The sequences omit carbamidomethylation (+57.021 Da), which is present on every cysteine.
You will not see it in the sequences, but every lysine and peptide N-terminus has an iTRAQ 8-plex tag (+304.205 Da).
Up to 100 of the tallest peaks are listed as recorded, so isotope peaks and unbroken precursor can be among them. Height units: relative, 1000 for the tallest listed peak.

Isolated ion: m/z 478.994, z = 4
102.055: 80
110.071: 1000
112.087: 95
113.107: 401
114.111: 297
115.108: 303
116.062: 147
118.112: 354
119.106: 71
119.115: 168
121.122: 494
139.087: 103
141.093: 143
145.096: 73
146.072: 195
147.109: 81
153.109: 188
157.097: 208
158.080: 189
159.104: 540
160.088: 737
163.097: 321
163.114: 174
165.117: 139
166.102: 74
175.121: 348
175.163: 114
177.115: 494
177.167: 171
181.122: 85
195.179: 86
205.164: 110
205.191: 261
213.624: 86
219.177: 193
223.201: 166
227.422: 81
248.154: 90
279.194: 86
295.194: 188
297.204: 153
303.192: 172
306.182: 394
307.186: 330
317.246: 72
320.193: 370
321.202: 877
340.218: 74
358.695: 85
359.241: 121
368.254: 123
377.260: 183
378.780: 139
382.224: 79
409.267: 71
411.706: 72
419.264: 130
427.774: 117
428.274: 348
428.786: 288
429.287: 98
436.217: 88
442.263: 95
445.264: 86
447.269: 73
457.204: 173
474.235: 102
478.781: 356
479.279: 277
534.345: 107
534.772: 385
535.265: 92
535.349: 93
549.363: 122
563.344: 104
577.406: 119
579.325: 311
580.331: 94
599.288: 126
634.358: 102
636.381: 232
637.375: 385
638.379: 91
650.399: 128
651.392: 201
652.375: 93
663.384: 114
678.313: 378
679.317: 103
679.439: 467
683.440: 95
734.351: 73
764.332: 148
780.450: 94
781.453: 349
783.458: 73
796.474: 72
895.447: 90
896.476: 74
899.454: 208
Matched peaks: 175.121: y1; 359.241: y3; 579.325: y5; 358.695: y6^2; 534.772: b6^2; 599.288: b7^2; 102.055: E immonium; 110.071: H immonium; 112.087: R-17 immonium; 113.107: reporter; 114.111: reporter; 115.108: reporter; 118.112: reporter; 119.106: reporter; 119.115: reporter; 121.122: reporter; 580.331: y5 iso1
Candidates, best first:
* HEERPDEHGYIAR: 0.99
Modifications: only the fixed ones
Calculated mass: 1911.9494 Da
Observed mass: 1911.947 Da

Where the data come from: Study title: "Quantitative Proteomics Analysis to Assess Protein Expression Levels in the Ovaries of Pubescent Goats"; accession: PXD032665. Sample organism: Capra hircus. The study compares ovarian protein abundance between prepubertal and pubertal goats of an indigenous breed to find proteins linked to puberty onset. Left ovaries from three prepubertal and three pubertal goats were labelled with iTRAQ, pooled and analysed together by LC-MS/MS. Digested with trypsin. Measured on Q Exactive HF.